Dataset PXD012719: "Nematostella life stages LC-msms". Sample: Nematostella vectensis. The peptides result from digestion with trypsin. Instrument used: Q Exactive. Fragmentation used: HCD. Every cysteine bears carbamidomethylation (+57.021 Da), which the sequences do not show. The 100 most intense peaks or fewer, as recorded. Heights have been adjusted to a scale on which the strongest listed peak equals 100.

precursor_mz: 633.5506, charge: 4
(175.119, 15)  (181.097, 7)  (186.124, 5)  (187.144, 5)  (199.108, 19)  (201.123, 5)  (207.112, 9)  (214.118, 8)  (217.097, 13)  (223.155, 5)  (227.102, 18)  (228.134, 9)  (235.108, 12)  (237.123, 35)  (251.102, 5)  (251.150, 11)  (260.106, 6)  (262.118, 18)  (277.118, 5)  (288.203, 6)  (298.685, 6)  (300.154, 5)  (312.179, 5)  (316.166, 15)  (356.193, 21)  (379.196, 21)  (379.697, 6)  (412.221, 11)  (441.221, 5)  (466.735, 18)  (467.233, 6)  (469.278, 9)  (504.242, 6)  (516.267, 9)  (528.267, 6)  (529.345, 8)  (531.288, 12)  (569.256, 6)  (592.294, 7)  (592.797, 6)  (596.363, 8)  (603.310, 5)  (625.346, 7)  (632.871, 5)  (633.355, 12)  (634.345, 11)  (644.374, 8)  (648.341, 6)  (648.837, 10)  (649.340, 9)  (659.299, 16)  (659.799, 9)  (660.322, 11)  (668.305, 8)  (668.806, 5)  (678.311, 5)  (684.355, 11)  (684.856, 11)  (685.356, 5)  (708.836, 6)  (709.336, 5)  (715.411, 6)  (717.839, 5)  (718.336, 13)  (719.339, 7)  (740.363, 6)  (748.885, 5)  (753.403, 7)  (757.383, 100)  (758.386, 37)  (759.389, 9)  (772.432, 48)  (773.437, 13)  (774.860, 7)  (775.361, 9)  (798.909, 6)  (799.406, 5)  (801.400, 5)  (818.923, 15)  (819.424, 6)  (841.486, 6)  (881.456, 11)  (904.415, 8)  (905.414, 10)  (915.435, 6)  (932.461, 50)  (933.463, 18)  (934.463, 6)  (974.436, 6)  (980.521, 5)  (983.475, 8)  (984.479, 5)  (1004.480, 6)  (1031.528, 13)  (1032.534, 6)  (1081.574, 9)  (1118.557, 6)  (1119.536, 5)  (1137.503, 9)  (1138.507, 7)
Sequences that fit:
- DKHMFSIDYPTVNPEPEENLR	secure
Modifications: none
Calculated monoisotopic mass: 2530.1798 Da
Matched intensity: 32%
Cleavages seen: 10 of 20
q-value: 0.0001
Organism: Nematostella vectensis
Precursor neutral mass: 2530.173 Da
Marked peaks:
m/z 757.383: y6
m/z 758.386: y6 13C
m/z 379.196: y6^2
m/z 227.102: b2-NH3
m/z 659.299: b5
m/z 175.119: y1
m/z 531.288: y4
m/z 412.221: internal-PTVN
m/z 775.361: b13^2 13C
m/z 759.389: y6 13C2
m/z 1137.503: b9
m/z 668.305: b11^2
m/z 983.475: y8
m/z 774.860: b13^2
m/z 1138.507: b9 13C
m/z 569.256: b9^2
m/z 740.363: y6-NH3
m/z 974.436: b8
m/z 288.203: y2
m/z 708.836: b12-H2O^2
m/z 379.697: y6^2 13C
m/z 717.839: b12^2
m/z 668.806: b11^2 13C
m/z 709.336: b12-H2O^2 13C
m/z 984.479: y8 13C